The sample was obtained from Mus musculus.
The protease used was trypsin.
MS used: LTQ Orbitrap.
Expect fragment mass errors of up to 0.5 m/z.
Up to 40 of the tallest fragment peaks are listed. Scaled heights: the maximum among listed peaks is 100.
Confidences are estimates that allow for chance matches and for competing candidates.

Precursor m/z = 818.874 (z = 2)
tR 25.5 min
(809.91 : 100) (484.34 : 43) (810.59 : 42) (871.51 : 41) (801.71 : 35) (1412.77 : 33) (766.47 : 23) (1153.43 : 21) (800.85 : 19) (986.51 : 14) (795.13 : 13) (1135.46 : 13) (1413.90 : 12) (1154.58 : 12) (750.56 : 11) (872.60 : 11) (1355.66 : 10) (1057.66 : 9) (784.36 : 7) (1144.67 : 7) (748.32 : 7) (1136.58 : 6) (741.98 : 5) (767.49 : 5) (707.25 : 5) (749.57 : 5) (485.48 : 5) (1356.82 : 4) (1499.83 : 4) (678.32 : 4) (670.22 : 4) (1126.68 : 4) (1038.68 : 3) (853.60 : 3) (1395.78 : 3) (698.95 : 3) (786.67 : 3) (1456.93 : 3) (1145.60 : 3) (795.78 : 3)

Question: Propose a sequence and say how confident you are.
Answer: HSGPNSADSANDGFVR(+6.02)
Match probability: 99%
Other possibilities: none

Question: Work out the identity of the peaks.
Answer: 484.34 (y4), 485.48 (y4 13C), 678.32 (y13²⁺), 748.32 (b8-H2O), 750.56 (y15²⁺), 766.47 (b8 or y7-H2O), 784.36 (y7), 809.91 (parent-H2O²⁺), 871.51 (y8), 872.60 (y8 13C), 986.51 (y9), 1038.68 (b11), 1057.66 (y10), 1126.68 (y11-H2O), 1135.46 (b12-H2O), 1144.67 (y11), 1145.60 (y11 13C), 1153.43 (b12), 1154.58 (b12 13C), 1355.66 (y13), 1356.82 (y13 13C), 1395.78 (y14-NH3), 1412.77 (y14), 1413.90 (y14 13C), 1499.83 (y15)

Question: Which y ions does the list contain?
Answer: y4, y7, y8, y9, y10, y11, y13, y14 and y15.